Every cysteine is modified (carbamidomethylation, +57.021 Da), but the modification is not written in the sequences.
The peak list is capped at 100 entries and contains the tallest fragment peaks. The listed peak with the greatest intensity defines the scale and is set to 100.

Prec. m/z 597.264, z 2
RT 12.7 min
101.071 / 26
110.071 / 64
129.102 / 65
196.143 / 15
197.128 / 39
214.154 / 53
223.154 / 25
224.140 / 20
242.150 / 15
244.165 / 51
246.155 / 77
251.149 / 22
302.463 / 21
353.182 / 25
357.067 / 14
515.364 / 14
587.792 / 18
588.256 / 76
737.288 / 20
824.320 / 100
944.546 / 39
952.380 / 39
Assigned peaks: 824.320 y7, 246.155 y2, 588.256 precursor-H2O^2, 214.154 a2, 952.380 y8, 101.071 a1, 353.182 b3-NH3, 737.288 y6, 224.140 b2-H2O, 242.150 b2
Potential peptides: {"QLQSCTDDAR": "90%"}
Modified residues: only the fixed ones
Molecular formula: C45H76N16O20S
Calculated monoisotopic mass: 1192.5143 Da
Explained intensity: 54%
Protein's organism: Nasonia vitripennis
Stretches of unproven order: Q1-L2, C5-D8, A9-R10

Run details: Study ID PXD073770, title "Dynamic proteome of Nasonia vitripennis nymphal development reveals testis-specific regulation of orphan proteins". Origin (species): Nasonia vitripennis. The peptides come from proteins digested with trypsin. MS/MS acquired on Q Exactive HF.